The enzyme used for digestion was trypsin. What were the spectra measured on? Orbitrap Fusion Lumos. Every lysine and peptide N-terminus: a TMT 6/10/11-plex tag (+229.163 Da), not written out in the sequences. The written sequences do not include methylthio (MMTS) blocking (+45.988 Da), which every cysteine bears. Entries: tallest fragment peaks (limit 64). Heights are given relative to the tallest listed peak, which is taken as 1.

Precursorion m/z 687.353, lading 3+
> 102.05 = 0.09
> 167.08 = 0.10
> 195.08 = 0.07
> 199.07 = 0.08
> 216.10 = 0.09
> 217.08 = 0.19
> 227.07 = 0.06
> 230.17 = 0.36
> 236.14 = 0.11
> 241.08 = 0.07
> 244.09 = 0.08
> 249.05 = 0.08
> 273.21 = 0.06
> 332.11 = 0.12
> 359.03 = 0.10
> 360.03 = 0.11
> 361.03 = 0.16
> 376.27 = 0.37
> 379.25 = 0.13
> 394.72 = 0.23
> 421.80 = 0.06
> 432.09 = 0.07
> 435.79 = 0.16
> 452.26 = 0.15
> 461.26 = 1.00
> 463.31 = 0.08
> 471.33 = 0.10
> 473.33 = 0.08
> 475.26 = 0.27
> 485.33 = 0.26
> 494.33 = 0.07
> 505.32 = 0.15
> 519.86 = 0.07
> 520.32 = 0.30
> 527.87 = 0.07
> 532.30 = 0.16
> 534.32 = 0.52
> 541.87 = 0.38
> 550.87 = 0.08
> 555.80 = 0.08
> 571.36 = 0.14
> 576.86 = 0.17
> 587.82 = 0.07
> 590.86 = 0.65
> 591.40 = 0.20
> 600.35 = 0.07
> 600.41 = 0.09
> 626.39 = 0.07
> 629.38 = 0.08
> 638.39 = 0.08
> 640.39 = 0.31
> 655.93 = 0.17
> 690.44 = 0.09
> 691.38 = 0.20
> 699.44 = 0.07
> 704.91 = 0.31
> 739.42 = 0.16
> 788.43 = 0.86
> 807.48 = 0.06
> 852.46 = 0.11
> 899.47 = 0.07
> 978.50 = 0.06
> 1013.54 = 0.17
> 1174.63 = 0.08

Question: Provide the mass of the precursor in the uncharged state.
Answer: By the relation M = (m/z − 1.00728) × 3, M is 2059.037 Da.

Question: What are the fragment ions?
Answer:
m/z 102.05: imm. E
m/z 230.17: cleaved tag
m/z 376.27: y1
m/z 394.72: y5++
m/z 505.32: y2
m/z 555.80: y8++
m/z 571.36: b3
m/z 691.38: y4
m/z 788.43: y5
m/z 852.46: b6-H3PO4
m/z 899.47: y6-NH3
m/z 1013.54: y7
m/z 1174.63: b9-H3PO4

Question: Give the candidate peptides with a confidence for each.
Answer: ILDDPS(+79.97)PPQPGEEK
Probability: 90%
Could also be: none close

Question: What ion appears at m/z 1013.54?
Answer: m/z 1013.54 is y7: the last 7 residues (PQPGEEK), charge 1+.

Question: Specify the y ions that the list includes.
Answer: y1, y2, y4, y5, y7 and y8.